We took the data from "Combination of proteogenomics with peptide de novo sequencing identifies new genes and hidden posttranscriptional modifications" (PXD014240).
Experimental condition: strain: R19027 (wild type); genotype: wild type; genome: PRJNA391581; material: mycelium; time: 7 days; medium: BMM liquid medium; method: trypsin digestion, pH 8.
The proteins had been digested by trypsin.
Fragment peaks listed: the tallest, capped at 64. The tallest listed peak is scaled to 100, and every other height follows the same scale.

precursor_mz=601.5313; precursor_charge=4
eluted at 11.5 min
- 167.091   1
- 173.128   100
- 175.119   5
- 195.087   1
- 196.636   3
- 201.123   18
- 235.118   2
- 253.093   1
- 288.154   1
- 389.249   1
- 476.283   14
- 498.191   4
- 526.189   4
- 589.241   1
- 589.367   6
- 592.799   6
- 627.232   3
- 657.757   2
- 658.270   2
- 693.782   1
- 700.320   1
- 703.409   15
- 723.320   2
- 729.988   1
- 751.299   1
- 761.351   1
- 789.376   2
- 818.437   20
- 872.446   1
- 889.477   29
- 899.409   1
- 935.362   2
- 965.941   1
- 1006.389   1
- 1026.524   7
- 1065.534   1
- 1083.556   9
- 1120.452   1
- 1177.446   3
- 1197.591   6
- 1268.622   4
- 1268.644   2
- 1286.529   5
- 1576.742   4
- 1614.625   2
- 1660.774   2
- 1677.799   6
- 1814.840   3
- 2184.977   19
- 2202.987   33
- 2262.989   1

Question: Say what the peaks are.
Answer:
| m/z | ion |
|---|---|
| 167.091 | internal GH-CO |
| 173.128 | a_2 |
| 175.119 | y_1 |
| 195.087 | internal GH |
| 201.123 | b_2 |
| 253.093 | internal DH |
| 288.154 | b_3 |
| 389.249 | y_3 |
| 476.283 | y_4 |
| 589.241 | b_6 |
| 589.367 | y_5 |
| 703.409 | y_6 |
| 818.437 | y_7 |
| 872.446 | y_8-NH3 |
| 889.477 | y_8 |
| 899.409 | y_17-NH3++ |
| 1026.524 | y_9 |
| 1065.534 | y_10-H2O |
| 1083.556 | y_10 |
| 1197.591 | y_11 |
| 1268.644 | y_12 |
| 1576.742 | y_15 |
| 1660.774 | y_16-NH3 |
| 1677.799 | y_16 |
| 1814.840 | y_17 |
| 2184.977 | y_21-H2O |
| 2202.987 | y_21 |

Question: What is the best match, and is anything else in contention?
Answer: SLSGEDHTNGHANGHADNLSTLR [0.99]

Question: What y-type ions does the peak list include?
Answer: y1, y3, y4, y5, y6, y7, y8, y9, y10, y11, y12, y15, y16, y17 and y21.

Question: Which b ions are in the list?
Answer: b2, b3 and b6.

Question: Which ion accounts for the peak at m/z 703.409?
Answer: m/z 703.409 is assigned as y_6, that is, the last 6 residues (NLSTLR), charge 1+.

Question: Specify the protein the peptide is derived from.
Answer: Reticulon-like protein (SMACR_00989, A0A8S8ZN34), residues 299 to 321.